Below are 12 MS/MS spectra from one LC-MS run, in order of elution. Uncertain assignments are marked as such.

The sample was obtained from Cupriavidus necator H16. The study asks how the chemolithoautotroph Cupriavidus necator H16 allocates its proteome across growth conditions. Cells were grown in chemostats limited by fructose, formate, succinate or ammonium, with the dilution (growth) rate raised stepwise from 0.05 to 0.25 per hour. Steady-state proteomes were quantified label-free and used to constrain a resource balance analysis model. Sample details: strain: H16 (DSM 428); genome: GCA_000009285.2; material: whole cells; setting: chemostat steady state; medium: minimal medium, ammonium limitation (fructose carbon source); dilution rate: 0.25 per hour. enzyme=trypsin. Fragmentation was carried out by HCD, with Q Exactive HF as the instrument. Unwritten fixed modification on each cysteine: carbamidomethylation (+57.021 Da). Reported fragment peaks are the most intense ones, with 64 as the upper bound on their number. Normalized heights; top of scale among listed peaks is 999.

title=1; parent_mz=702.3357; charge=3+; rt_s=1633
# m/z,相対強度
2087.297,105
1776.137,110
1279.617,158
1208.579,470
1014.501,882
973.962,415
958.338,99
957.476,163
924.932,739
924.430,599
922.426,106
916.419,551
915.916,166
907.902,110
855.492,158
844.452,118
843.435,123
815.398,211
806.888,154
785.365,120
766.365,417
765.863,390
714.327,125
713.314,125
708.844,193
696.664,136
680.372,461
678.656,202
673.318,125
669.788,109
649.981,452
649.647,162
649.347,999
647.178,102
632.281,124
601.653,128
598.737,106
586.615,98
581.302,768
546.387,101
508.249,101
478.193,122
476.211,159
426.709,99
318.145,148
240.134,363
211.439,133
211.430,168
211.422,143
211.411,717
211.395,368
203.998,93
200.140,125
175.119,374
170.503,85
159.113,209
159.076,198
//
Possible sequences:
1. ASVW(diox)VNHAGHGNYVSYGVR | very likely, 90%
Bond coverage: 15 of 18 | Observed mass: 2103.985 Da | Order not fixed by the main ion series: G9-H10, S15-G17
Interpreted peaks:
  159.076 b2
  175.119 y1
  240.134 b3-H2O
  318.145 int(VW(diox))
  476.211 b4
  581.302 y5
  649.647 y17+++
  678.656 y18+++
  680.372 y6
  696.664 precursor-NH3+++
  708.844 y13++
  713.314 b13++
  765.863 y14++
  766.365 y14++ M+1
  806.888 y15-NH3++
  815.398 y15++
  843.435 y7
  907.902 b17-NH3++
  915.916 y16-NH3++
  916.419 b17++
  924.430 y16++
  924.932 y16++ M+1
  957.476 y8
  973.962 y17++
  1014.501 y9
  1208.579 y11
  1279.617 y12

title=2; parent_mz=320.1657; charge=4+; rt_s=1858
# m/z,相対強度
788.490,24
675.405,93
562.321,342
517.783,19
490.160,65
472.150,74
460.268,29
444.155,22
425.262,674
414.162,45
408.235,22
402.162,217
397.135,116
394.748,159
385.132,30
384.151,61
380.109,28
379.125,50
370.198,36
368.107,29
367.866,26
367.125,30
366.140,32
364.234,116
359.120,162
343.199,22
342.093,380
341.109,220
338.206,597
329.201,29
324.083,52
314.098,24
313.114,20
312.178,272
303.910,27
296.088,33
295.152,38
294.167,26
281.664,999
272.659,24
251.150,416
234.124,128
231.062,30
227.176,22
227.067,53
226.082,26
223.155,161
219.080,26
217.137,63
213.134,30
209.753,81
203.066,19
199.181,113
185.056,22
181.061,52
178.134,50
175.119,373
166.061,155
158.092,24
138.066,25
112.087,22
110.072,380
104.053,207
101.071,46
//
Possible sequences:
1. QN(deam)DMILHLHR | very likely, 95%
Bond coverage: 8 of 9 | Observed mass: 1276.634 Da | Order not fixed by the main ion series: Q1-N2
Interpreted peaks:
  101.071 a1
  104.053 M immonium
  110.072 H immonium
  112.087 R-NH3 immonium
  158.092 y1-NH3
  175.119 y1
  199.181 int(IL-CO)
  203.066 int(N(deam)D-CO)
  213.134 y3++
  223.155 int(LH-CO)
  226.082 b2-H2O
  227.067 b2-NH3
  227.176 int(IL)
  231.062 int(N(deam)D)
  251.150 int(LH)
  281.664 y4++
  294.167 y2-H2O
  295.152 y2-NH3
  312.178 y2
  338.206 y5++
  341.109 b3-H2O
  342.093 b3-NH3
  359.120 b3
  364.234 int(ILH)
  394.748 y6++
  408.235 y3-NH3
  425.262 y3
  460.268 y7++
  472.150 b4-H2O
  490.160 b4
  517.783 y8++
  562.321 y4
  675.405 y5
  788.490 y6

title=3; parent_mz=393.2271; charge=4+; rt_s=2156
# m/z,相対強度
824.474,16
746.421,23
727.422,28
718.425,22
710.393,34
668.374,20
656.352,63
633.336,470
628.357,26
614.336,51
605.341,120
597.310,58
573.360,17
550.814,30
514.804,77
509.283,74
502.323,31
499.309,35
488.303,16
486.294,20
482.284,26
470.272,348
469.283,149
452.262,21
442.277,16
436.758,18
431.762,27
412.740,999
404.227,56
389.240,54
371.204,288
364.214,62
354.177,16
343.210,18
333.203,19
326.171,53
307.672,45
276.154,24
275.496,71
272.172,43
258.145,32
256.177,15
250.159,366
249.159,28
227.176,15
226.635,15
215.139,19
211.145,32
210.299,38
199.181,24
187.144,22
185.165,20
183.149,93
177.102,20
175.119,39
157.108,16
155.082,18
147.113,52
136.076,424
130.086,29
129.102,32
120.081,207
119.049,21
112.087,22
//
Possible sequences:
1. RVDVYLPLDARPR | near certain, 99%
Bond coverage: 10 of 12 | Observed mass: 1568.879 Da | Order not fixed by the main ion series: R1-V2, A10-R11
Interpreted peaks:
  112.087 R-NH3 immonium
  120.081 b2-NH3++
  136.076 Y immonium
  157.108 y1-H2O
  175.119 y1
  177.102 b3-H2O++
  183.149 int(LP-CO)
  211.145 int(LP)
  226.635 b4-H2O++
  250.159 y4++
  256.177 b2
  272.172 y2
  275.496 y7+++
  307.672 y5++
  326.171 int(PLD)
  343.210 a3
  354.177 b3-NH3
  364.214 y6++
  371.204 b3
  404.227 y7-NH3++
  412.740 y7++
  442.277 a4
  452.262 b4-H2O
  469.283 y8++
  470.272 b4
  482.284 y4-NH3
  499.309 y4
  550.814 y9++
  597.310 y5-NH3
  605.341 a5
  614.336 y5
  633.336 b5
  710.393 y6-NH3
  718.425 a6
  727.422 y6
  746.421 b6
  824.474 y7

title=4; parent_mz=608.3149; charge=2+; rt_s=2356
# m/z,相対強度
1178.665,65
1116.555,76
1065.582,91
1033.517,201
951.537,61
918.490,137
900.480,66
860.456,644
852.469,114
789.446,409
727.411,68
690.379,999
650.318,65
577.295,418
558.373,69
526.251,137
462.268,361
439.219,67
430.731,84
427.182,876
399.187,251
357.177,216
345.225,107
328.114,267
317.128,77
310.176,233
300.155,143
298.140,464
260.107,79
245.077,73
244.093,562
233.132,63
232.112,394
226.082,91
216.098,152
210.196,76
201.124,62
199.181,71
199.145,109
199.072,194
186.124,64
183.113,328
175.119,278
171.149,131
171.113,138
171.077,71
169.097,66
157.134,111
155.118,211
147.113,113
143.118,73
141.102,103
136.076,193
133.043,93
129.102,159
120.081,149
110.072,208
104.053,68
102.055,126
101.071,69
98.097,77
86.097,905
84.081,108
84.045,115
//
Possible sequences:
1. (+26)-VGDEVLDTSVR | likely, 80%
Observed mass: 1214.615 Da
Interpreted peaks:
  84.045 E-H2O immonium
  86.097 L/I immonium
  98.097 a1
  102.055 E immonium
  155.118 a2
  175.119 y1
  183.113 b2
  245.077 int(DE)
  298.140 b3
  399.187 a4
  427.182 b4
  462.268 y4
  526.251 b5
  577.295 y5
  690.379 y6
  789.446 y7
  900.480 y8-H2O
  918.490 y8
  1033.517 y9

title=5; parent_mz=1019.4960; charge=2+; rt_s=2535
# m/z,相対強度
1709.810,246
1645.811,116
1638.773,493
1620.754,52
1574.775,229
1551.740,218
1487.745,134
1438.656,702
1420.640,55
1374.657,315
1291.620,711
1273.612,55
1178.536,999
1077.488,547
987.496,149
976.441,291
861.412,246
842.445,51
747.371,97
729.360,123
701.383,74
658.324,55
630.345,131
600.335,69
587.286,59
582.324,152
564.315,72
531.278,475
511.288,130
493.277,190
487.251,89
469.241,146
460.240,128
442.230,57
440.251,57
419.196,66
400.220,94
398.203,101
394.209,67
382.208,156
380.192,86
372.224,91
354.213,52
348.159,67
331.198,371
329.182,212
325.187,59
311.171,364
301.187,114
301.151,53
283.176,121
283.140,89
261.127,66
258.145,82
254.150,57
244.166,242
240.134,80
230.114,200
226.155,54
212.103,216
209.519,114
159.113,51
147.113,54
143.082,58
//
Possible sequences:
1. AASVASLM(ox)LTTDCAVAESPK | near certain, 99%
Bond coverage: 18 of 19 | Observed mass: 2036.977 Da | Order not fixed by the main ion series: none
Interpreted peaks:
  143.082 b2
  147.113 y1
  212.103 b3-H2O
  226.155 y2-H2O
  230.114 b3
  240.134 int(ASV-H2O)
  244.166 y2
  258.145 int(ASV)
  261.127 int(LM(ox))
  301.187 a4
  311.171 b4-H2O
  329.182 b4
  331.198 y3
  348.159 int(SLM(ox))
  372.224 a5
  382.208 b5-H2O
  400.220 b5
  419.196 int(ASLM(ox))
  442.230 y4-H2O
  460.240 y4
  469.241 b6-H2O
  487.251 b6
  531.278 y5
  582.324 b7-H2O
  600.335 b7
  630.345 y6
  701.383 y7
  729.360 b8-H2O
  747.371 b8
  842.445 b9-H2O
  861.412 y8
  976.441 y9
  987.496 precursor-CH4SO++
  1077.488 y10
  1178.536 y11
  1273.612 y12-H2O
  1291.620 y12
  1374.657 y13-CH4SO
  1420.640 y13-H2O
  1438.656 y13
  1487.745 y14-CH4SO
  1551.740 y14
  1574.775 y15-CH4SO
  1620.754 y15-H2O
  1638.773 y15
  1645.811 y16-CH4SO
  1709.810 y16

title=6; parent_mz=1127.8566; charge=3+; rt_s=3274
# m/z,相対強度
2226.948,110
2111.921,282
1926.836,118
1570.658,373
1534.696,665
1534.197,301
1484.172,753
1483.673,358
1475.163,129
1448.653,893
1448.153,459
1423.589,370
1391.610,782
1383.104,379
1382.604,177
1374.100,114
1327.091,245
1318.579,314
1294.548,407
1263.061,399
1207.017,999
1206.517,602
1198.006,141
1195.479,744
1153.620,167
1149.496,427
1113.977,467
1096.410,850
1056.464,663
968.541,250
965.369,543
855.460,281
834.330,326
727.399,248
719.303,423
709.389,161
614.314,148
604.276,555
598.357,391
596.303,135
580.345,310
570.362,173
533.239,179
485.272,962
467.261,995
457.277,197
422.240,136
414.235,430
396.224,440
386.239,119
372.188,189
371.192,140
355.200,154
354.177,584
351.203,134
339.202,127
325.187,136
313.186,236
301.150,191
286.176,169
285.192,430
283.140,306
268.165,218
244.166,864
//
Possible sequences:
1. AGALTAIEQLNAN(deam)GGAGGNKFEVVMMDDACEPK isolated at M+2 | very likely, 90%
Bond coverage: 22 of 32 | Observed mass: 3380.548 Da (M+2 peak) | Order not fixed by the main ion series: A1-L4, G14-A16, G17-K20, C30-E31, P32-K33
Interpreted peaks:
  244.166 y2
  268.165 int(ALT-H2O)
  285.192 a4
  286.176 int(ALT)
  313.186 b4
  355.200 y3-H2O
  371.192 int(IEQ)
  386.239 a5
  396.224 b5-H2O
  414.235 b5
  457.277 a6
  467.261 b6-H2O
  485.272 b6
  533.239 y4
  570.362 a7
  580.345 b7-H2O
  598.357 b7
  604.276 y5
  709.389 b8-H2O
  719.303 y6
  727.399 b8
  834.330 y7
  855.460 b9
  965.369 y8
  968.541 b10
  1056.464 y20++
  1096.410 y9
  1113.977 y21++
  1149.496 y22++
  1153.620 b12
  1195.479 y10
  1198.006 y23-NH3++
  1206.517 y23++
  1207.017 y23++ M+1
  1263.061 y24++
  1294.548 y11
  1318.579 y25-NH3++
  1327.091 y25++
  1382.604 y26-H2O++
  1383.104 y26-NH3++
  1391.610 y26++
  1423.589 y12
  1448.153 y27++
  1448.653 y27++ M+1
  1475.163 y28-NH3++
  1483.673 y28++
  1484.172 y28++ M+1
  1534.197 y29++
  1534.696 y29++ M+1
  1570.658 y13
  1926.836 y17
  2111.921 y20
  2226.948 y21

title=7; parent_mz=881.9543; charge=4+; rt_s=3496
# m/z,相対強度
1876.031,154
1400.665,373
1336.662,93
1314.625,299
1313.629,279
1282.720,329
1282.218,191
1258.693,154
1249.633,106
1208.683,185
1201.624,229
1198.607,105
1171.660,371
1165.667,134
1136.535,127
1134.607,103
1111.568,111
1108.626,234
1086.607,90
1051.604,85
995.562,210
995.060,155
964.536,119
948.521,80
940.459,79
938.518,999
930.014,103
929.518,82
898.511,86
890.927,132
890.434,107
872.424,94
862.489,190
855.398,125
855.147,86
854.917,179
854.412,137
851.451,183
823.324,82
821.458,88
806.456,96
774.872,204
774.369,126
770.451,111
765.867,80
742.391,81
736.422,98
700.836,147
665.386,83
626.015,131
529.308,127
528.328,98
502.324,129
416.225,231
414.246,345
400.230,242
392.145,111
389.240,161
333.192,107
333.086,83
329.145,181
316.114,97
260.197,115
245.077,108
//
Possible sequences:
1. VNDEADGCVFSINLIPHTVEVTTLQELKPGAR isolated at M+2 | very likely, 90%
Bond coverage: 12 of 31 | Observed mass: 3523.788 Da (M+2 peak) | Order not fixed by the main ion series: V1-D3, E4-V9, S11-I12, P16-H17, T18-L24, E26-L27, P29-R32
Interpreted peaks:
  316.114 int(DEA)
  329.145 b3
  333.086 int(DGC)
  400.230 y4
  528.328 y5
  626.015 y17+++
  770.451 y7
  821.458 y15++
  855.147 y23+++
  898.511 y8
  929.518 y17-H2O++
  930.014 y17-NH3++
  938.518 y17++
  995.060 y18++
  995.562 y18++ M+1
  1051.604 y19++
  1108.626 y20++
  1208.683 y22++
  1282.218 y23++
  1282.720 y23++ M+1
  1876.031 y17

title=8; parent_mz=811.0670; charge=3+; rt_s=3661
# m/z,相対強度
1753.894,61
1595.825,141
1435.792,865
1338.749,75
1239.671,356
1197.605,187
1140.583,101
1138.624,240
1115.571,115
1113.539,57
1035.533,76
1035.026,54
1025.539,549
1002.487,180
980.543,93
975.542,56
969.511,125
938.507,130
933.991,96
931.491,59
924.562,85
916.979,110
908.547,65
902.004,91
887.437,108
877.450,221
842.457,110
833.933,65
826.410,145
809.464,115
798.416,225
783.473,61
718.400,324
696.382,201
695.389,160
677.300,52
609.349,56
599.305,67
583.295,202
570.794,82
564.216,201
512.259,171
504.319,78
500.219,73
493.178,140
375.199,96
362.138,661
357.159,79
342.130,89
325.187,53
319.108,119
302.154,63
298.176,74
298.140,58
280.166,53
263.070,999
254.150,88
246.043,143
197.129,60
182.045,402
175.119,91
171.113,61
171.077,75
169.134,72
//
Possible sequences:
1. DM(ox)VMAISACPVTISEILAHAER isolated at M+1 | near certain, 99%
Bond coverage: 19 of 21 | Observed mass: 2430.179 Da (M+1 peak) | Order not fixed by the main ion series: D1-M2, A20-E21
Interpreted peaks:
  169.134 int(PV-CO)
  175.119 y1
  197.129 int(PV)
  263.070 b2
  280.166 int(PVT-H2O)
  298.140 b3-CH4SO
  298.176 int(PVT)
  302.154 int(VMA)
  319.108 int(SAC)
  357.159 int(CPV)
  362.138 b3
  375.199 y3
  493.178 b4
  500.219 b5-CH4SO
  512.259 y4
  564.216 b5
  583.295 y5
  677.300 b6
  696.382 y6
  718.400 y13++
  798.416 y14++
  809.464 y7
  833.933 y15++
  877.450 y16++
  933.991 y17++
  938.507 y8
  969.511 y18++
  1025.539 y9
  1035.026 y19++
  1035.533 y19++ M+1
  1138.624 y10
  1239.671 y11
  1338.749 y12
  1435.792 y13
  1595.825 y14
  1753.894 y16

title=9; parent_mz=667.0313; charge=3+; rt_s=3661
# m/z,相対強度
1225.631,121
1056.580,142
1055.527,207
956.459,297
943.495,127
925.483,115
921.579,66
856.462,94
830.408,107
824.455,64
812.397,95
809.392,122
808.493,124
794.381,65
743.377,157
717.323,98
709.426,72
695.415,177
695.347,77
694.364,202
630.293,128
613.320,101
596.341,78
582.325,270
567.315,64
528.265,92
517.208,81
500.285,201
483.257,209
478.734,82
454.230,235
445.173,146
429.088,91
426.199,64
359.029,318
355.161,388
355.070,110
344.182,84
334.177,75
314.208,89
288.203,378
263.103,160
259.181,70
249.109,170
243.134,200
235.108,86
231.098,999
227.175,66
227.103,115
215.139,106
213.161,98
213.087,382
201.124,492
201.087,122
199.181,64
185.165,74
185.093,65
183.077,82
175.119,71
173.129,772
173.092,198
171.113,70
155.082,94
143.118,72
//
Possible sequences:
1. SLLDQCLLLKPEQVIET | very likely, 90%
Bond coverage: 7 of 16 | Observed mass: 1998.072 Da | Order not fixed by the main ion series: S1-L2, D4-C6, K10-I15, E16-T17
Interpreted peaks:
  173.129 a2
  201.124 b2
  231.098 y2-H2O
  249.109 y2
  314.208 b3
  344.182 y3-H2O
  355.161 int(PEQ)
  454.230 int(PEQV)
  483.257 int(KPEQ)
  517.208 int(LDQC)
  567.315 int(PEQVI)
  717.323 b6
  812.397 b7-H2O
  830.408 b7
  925.483 b8-H2O
  943.495 b8
  1056.580 b9

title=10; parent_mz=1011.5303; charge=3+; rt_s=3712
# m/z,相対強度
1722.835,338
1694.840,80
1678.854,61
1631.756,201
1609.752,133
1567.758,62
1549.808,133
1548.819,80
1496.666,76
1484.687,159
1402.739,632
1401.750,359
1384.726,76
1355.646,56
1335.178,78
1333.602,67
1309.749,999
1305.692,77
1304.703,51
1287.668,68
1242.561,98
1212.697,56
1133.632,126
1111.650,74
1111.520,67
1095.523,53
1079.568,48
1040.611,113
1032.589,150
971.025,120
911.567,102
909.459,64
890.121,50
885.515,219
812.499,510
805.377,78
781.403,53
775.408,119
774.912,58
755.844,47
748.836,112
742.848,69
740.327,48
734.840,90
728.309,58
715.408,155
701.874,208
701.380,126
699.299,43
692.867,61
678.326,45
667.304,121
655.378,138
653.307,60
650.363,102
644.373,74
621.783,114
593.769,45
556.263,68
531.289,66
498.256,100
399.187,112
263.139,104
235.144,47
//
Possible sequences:
1. VGSEDGERIENFYLIPTAEVPLTNIVR isolated at M+1 | very likely, 90%
Bond coverage: 10 of 26 | Observed mass: 3031.569 Da (M+1 peak) | Order not fixed by the main ion series: V1-N11, P21-R27
Interpreted peaks:
  399.187 int(PTAE)
  498.256 int(PTAEV)
  593.769 b11++
  655.378 y12++
  667.304 b12++
  740.327 b13-NH3++
  748.836 b13++
  805.377 b14++
  812.499 y7
  911.567 y8
  1040.611 y9
  1111.650 y10
  1212.697 y11
  1309.749 y12
  1333.602 b12
  1496.666 b13
  1609.752 b14
  1694.840 a15
  1722.835 b15

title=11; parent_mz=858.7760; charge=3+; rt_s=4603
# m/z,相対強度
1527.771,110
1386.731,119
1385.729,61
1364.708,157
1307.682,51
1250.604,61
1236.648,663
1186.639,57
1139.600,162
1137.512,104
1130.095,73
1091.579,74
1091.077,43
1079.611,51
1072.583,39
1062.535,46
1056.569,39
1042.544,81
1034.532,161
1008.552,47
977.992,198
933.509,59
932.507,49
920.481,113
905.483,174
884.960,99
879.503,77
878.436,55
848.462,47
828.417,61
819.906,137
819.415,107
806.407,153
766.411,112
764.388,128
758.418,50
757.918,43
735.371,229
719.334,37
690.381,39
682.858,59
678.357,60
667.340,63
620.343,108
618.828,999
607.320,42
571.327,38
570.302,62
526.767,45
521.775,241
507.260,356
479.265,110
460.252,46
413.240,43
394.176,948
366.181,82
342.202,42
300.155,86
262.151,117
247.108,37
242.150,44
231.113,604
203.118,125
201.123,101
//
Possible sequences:
1. (+26)-FGYLLDALQYGAPPHGGLAFGLDR | very likely, 90%
Bond coverage: 18 of 23 | Observed mass: 2573.306 Da | Order not fixed by the main ion series: F1-G2, G17-L18, G21-R24
Interpreted peaks:
  203.118 a2
  231.113 b2
  242.150 int(LQ)
  300.155 int(LDA)
  342.202 int(LLD)
  366.181 a3
  394.176 b3
  413.240 int(LLDA)
  460.252 y4
  479.265 a4
  507.260 b4
  521.775 y10++
  570.302 y11++
  607.320 y5
  618.828 y12++
  620.343 b5
  678.357 y6
  682.858 y14++
  735.371 b6
  764.388 y15++
  806.407 b7
  819.415 y16-H2O++
  819.906 y16-NH3++
  828.417 y16++
  848.462 y8
  884.960 y17++
  905.483 y9
  920.481 y18++
  977.992 y19++
  1034.532 y20++
  1042.544 y10
  1091.077 y21++
  1091.579 y21++ M+1
  1139.600 y11
  1236.648 y12
  1250.604 b11-NH3
  1307.682 y13
  1364.708 y14
  1527.771 y15

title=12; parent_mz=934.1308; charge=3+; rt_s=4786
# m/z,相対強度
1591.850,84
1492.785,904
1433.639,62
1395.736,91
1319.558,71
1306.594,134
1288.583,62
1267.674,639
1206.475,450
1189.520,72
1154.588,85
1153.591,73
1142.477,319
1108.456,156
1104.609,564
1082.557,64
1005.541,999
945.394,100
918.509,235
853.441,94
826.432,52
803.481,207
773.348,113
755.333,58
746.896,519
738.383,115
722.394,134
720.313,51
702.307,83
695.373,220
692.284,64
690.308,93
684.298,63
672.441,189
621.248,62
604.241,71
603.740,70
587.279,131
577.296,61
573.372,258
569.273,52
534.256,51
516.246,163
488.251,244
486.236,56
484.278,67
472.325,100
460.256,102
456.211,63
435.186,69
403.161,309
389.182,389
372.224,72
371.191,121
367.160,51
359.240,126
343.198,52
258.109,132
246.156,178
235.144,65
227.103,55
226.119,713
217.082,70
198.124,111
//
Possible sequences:
1. SEWLADAN(deam)GYVVPQYVSDMVTLIAR isolated at M+2 | very likely, 90%
Bond coverage: 21 of 24 | Observed mass: 2799.371 Da (M+2 peak) | Order not fixed by the main ion series: S1-E2, N8-G9, A24-R25
Interpreted peaks:
  198.124 int(PQ-CO)
  217.082 b2
  226.119 int(PQ)
  246.156 y2
  258.109 int(ADA)
  359.240 y3
  371.191 int(LADA)
  389.182 int(PQY)
  403.161 b3
  435.186 int(N(deam)GYV)
  472.325 y4
  486.236 int(WLAD)
  488.251 a4
  516.246 b4
  569.273 b5-H2O
  573.372 y5
  587.279 b5
  672.441 y6
  684.298 b6-H2O
  690.308 int(PQYVSD)
  702.307 b6
  738.383 y13-NH3++
  746.896 y13++
  755.333 b7-H2O
  773.348 b7
  803.481 y7
  918.509 y8
  945.394 b9
  1005.541 y9
  1104.609 y10
  1108.456 b10
  1189.520 b11-H2O
  1267.674 y11
  1288.583 b12-H2O
  1306.594 b12
  1395.736 y12
  1492.785 y13
  1591.850 y14